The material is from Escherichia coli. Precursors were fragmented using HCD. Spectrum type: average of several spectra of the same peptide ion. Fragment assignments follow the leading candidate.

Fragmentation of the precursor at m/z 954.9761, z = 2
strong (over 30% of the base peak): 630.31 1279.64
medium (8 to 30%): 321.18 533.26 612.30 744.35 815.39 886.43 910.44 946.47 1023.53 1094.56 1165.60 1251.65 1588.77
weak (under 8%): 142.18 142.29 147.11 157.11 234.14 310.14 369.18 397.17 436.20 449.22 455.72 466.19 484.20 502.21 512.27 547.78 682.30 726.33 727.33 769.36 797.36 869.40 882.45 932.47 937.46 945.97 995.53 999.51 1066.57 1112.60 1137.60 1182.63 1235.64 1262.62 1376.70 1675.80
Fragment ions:
  630.31 y6
  1279.64 b11
  1165.60 b10
  1023.53 b8
  321.18 y3
  744.35 y7
  946.47 precursor-NH3²⁺
  1094.56 b9
  910.44 b7
  1251.65 a11
  886.43 y9
  533.26 y5
  1588.77 b14
  815.39 y8
  1137.60 a10
  727.33 y7-NH3
  310.14 internal PPD
  397.17 internal PPDS
  147.11 y1
  945.97 precursor-H2O²⁺
  797.36 b6
  999.51 y10
  547.78 b9²⁺
  1262.62 b11-NH3
  449.22 b3
  512.27 b8²⁺
  995.53 a8
  234.14 y2
  484.20 internal PPDSS
  1066.57 a9
  882.45 a7
  1376.70 b12
  1112.60 y11
  1675.80 b15
  869.40 y9-NH3
  436.20 y4
  769.36 a6
Potential peptides:
  RYEYNALLAANPPDSSK [99%]
Modifications: none | Elemental formula: C84H129N23O28 | Monoisotopic mass: 1907.9377 Da | Explained intensity: 90% | Cleavages seen: 12 of 16 | Source protein: Signaling pathway modulator ZraP (zraP, P0AAA9) | Protein's organism: Escherichia coli | Order not shown by the fragments: R1-E3, Y4-A6